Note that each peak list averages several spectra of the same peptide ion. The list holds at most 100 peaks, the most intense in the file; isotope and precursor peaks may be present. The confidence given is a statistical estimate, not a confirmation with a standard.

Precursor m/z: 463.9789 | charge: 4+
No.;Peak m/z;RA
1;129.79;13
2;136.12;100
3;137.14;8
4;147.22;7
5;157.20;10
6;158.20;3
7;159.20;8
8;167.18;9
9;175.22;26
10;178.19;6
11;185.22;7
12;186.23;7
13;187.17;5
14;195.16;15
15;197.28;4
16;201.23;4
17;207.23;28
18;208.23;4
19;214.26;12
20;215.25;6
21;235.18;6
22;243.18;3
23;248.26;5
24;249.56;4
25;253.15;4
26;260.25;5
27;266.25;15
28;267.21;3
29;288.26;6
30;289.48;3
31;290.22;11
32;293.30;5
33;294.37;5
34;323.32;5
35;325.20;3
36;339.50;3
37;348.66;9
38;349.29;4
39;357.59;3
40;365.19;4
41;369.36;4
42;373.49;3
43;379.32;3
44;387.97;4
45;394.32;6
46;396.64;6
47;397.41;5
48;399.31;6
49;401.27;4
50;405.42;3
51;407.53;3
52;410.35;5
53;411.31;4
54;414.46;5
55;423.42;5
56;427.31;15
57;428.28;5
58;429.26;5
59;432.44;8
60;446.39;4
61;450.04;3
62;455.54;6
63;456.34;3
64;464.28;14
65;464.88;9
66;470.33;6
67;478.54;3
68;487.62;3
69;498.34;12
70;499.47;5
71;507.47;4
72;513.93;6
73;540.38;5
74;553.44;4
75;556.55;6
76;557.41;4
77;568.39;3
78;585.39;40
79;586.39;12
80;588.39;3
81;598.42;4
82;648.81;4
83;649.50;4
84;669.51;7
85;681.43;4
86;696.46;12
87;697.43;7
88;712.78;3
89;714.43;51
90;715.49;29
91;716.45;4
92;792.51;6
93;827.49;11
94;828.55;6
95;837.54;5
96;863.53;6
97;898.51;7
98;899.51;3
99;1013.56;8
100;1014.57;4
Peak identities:
175.22: y1
290.22: y2
427.31: y3
214.26: y3^2
498.34: y4
585.39: y5
714.43: y6
827.49: y7
898.51: y8
1013.56: y9
235.18: b2
429.26: b4
157.20: y1-H2O
696.46: y6-H2O
207.23: a2
136.12: immonium Y
428.28: y3 isotope
499.47: y4 isotope
586.39: y5 isotope
715.49: y6 isotope
828.55: y7 isotope
899.51: y8 isotope
1014.57: y9 isotope
Putative peptide: YAGHKPSVDAIESAHDR [99%]
Chemical formula: C79H121N25O27; Monoisotopic mass: 1851.8864 Da; Bond coverage: 11 of 16; Order taken from the database: Y1-A2, G3-H4, K5-V8

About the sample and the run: Organism(s): Zea mays. How were the ions fragmented? By HCD. Low-resolution MS/MS; allow 0.5 m/z on fragment masses.